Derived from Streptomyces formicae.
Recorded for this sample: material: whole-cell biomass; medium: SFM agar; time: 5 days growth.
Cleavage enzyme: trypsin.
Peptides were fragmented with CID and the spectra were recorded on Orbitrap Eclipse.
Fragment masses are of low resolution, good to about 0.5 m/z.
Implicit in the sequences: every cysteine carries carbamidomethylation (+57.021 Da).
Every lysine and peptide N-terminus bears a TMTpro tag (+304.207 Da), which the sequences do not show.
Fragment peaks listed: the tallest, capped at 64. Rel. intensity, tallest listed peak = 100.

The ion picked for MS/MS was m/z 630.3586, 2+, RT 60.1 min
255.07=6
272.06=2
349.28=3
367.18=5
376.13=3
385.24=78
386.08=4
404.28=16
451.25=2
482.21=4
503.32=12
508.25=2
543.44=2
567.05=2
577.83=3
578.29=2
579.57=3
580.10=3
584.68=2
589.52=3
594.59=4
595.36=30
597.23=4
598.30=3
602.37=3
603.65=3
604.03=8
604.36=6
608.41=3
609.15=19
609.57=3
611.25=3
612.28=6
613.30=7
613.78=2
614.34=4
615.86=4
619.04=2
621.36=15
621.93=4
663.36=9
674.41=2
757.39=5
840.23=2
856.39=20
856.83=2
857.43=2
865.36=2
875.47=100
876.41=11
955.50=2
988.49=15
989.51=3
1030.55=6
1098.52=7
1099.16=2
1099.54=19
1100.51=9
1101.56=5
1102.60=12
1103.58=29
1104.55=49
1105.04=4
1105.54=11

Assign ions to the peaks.
y2 +PR = 272.06; y3 +L = 385.24; y5 +PD = 597.23; y6 +C = 757.39; y7 +V = 856.39; b1 +V = 404.28; b2 +V = 503.32; b3 +C = 663.36; b5 +PD = 875.47; b6 +L = 988.49; y2-NH3 = 255.07; y3-H2O = 367.18; y4-H2O = 482.21; p-H2O^2+ = 621.36; y3 iso1 = 386.08; b5 iso1 = 876.41; b6 iso1 = 989.51

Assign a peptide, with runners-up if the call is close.
VVCPDLPR
ID confidence: 0.99
Also possible: none found

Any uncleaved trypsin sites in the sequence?
No.